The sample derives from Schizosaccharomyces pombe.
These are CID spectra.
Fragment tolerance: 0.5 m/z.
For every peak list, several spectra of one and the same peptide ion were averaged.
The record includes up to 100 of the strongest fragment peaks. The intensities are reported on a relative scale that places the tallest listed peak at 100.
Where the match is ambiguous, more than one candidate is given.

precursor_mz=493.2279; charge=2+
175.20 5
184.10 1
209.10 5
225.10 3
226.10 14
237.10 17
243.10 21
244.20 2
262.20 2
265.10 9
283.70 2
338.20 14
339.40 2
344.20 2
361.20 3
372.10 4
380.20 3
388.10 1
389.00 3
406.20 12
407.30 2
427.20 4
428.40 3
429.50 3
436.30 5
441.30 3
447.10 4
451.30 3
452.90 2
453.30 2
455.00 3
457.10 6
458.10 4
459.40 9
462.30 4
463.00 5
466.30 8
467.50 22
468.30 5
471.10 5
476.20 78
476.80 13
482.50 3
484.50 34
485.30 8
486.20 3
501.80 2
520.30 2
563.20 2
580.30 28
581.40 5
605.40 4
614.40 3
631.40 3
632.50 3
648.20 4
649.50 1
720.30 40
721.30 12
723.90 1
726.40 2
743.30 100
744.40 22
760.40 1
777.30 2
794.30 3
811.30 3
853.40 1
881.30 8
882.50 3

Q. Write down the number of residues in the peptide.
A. Length: 7 residues.

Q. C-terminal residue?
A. Arginine [R].

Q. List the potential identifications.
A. NQYNQYR (firm)

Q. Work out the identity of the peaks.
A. 175.20 is y1 | 225.10 is b2-H2O | 226.10 is b2-NH3 | 243.10 is b2 | 338.20 is y2 | 406.20 is b3 | 407.30 is b3+i | 466.30 is y3 | 484.50 is precursor-H2O^2 | 520.30 is b4 | 580.30 is y4 | 581.40 is y4+i | 648.20 is b5 | 726.40 is y5-NH3 | 743.30 is y5 | 744.40 is y5+i | 794.30 is b6-NH3 | 811.30 is b6

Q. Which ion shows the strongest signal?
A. Assignment for m/z 743.30: y5, i.e. the last 5 residues (YNQYR), charge 1+.